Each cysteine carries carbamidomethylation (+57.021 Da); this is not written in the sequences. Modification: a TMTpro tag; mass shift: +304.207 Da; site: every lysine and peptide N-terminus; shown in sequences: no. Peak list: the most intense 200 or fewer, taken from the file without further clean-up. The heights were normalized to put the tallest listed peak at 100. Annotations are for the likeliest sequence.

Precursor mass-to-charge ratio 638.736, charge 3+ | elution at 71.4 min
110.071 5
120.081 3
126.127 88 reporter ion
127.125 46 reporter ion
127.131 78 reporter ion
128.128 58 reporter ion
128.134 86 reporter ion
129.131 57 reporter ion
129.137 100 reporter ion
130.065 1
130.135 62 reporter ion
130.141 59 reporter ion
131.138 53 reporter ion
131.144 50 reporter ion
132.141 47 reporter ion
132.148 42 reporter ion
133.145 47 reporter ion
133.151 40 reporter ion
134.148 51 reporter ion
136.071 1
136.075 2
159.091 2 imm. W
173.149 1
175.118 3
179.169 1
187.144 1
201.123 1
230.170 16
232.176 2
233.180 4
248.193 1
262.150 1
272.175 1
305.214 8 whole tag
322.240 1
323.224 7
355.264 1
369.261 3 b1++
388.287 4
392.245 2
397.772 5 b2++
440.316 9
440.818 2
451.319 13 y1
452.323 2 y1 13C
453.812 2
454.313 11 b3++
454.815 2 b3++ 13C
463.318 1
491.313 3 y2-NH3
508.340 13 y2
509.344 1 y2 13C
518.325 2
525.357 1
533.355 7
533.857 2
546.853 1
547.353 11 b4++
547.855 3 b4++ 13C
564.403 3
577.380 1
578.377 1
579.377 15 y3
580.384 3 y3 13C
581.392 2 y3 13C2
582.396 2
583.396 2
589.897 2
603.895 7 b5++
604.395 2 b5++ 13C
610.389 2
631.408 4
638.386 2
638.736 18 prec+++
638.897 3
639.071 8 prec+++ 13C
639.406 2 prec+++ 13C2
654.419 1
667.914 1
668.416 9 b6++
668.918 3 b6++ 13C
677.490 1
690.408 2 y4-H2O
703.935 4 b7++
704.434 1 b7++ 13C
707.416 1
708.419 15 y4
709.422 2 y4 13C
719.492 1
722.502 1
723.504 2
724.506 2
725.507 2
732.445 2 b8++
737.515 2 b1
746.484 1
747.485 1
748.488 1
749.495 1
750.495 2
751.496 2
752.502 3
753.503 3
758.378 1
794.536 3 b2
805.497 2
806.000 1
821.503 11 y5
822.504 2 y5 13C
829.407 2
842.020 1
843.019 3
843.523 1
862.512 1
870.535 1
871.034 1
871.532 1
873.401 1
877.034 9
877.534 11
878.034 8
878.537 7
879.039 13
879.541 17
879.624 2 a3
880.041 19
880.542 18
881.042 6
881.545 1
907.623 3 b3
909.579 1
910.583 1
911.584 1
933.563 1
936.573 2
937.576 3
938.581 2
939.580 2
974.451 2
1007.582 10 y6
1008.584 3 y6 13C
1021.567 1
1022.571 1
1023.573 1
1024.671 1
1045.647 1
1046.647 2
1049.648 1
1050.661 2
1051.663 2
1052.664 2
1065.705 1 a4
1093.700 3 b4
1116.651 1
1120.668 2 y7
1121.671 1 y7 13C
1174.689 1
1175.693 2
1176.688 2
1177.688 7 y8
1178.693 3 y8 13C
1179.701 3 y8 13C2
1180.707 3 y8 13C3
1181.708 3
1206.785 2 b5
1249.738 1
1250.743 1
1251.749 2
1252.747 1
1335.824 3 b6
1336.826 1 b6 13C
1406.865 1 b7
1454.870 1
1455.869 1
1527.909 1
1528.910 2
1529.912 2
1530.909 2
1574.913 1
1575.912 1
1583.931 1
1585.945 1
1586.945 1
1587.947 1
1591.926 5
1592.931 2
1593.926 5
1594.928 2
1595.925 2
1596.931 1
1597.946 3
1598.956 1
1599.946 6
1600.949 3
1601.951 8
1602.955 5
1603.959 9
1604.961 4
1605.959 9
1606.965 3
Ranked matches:
1) KGIWLEAGK (almost certain)
Explained intensity: 76%; Bond coverage: 8 of 8; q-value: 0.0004

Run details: Sample species: Homo sapiens. The enzyme used for digestion was trypsin. The instrument in this experiment was Orbitrap Exploris 480; ions were fragmented by HCD.